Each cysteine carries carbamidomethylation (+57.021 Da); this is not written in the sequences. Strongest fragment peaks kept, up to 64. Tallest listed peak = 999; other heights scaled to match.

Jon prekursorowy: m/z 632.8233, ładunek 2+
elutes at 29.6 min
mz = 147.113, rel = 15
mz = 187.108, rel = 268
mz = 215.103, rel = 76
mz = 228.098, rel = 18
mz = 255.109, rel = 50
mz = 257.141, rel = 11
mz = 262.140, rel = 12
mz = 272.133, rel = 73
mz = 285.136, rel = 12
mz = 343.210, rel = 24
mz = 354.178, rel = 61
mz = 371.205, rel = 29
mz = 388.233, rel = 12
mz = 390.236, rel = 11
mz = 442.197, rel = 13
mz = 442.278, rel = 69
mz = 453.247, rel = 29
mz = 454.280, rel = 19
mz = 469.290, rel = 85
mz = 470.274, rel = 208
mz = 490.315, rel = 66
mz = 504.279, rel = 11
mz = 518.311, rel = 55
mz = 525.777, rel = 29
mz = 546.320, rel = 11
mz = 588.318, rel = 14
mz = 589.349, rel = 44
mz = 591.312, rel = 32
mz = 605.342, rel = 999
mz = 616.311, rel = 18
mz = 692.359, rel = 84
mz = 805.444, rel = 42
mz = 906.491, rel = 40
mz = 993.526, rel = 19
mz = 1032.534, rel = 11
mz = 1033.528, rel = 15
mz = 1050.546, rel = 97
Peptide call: DVGSTITSNKDK
Probability: 99%
Chemical formula: C51H89N15O22 | Calculated mass: 1263.6307 Da | Precursor error: +1.1 ppm | Share of listed intensity explained: 29% | Cleavages seen: 10 of 11 | Protein match: Heat shock protein hsp20.1 (Hsp20.1, Q5R1P6) | Position in protein: 55-66 | Organism: Bombyx mori | Order not shown by the fragments: D1-V2
Peak assignments: y1 +K = 147.11; y2 +D = 262.14; y3 +K = 390.24; y4 +N = 504.28; y5 +S = 591.31; y6 +T = 692.36; y7 +I = 805.44; y8 +T = 906.49; y9 +S = 993.53; y10 +G = 1050.55; y10(2+) = 525.78; b2 +DV = 215.10; y10-H2O = 1032.53; y10-NH3 = 1033.53; b5-H2O = 442.20; a2 = 187.11

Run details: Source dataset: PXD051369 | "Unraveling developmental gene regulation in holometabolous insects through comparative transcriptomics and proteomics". Species of origin: Bombyx mori. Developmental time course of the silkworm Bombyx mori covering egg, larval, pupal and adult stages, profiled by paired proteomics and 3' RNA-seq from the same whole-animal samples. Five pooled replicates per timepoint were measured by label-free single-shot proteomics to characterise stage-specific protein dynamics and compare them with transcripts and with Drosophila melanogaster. The sample: material: whole animal; time: pupa, day 3 post-pupation; stage: pupa. The protein sample was treated with trypsin for digestion. Precursors were fragmented using HCD; instrument: Orbitrap Exploris 480.